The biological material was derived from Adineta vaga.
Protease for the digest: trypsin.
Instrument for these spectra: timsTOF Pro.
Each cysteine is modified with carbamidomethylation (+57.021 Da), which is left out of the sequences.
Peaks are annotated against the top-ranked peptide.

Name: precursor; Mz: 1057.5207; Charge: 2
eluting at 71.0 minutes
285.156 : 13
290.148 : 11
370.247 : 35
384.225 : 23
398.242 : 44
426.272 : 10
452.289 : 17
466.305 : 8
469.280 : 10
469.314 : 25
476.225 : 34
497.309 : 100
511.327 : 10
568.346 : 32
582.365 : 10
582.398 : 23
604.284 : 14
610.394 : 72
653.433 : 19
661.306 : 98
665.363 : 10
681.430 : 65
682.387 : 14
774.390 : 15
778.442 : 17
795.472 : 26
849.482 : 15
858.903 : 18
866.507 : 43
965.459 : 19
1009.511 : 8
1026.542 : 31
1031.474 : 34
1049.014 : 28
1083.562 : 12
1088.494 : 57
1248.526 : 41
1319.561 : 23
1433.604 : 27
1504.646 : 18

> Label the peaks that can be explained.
{"290.15": "y2 +DR", "476.23": "y3 +W", "604.28": "y4 +Q", "661.31": "y5 +G", "774.39": "y6 +I", "1031.47": "y8 +PC", "1088.49": "y9 +G", "1248.53": "y10 +C", "1319.56": "y11 +A", "1433.60": "y12 +N", "1504.65": "y13 +A", "858.90": "y15++ +VL", "285.16": "b4", "398.24": "b5 +I", "497.31": "b6 +V", "610.39": "b7 +L", "681.43": "b8 +A", "795.47": "b9 +N", "866.51": "b10 +A", "1026.54": "b11 +C", "1083.56": "b12 +G", "778.44": "b9-NH3", "849.48": "b10-NH3", "1009.51": "b11-NH3", "370.25": "a5", "469.31": "a6", "582.40": "a7", "653.43": "a8", "1049.01": "parent-NH3++"}

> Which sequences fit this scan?
- GIGGIVLANACGPCIGQWDR 99%

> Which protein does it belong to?
Aconitate hydratase, mitochondrial (QVE165_LOCUS28949, A0A815ANJ4, Adineta steineri), residues 453 to 472; number of other genes with the same peptide: 6.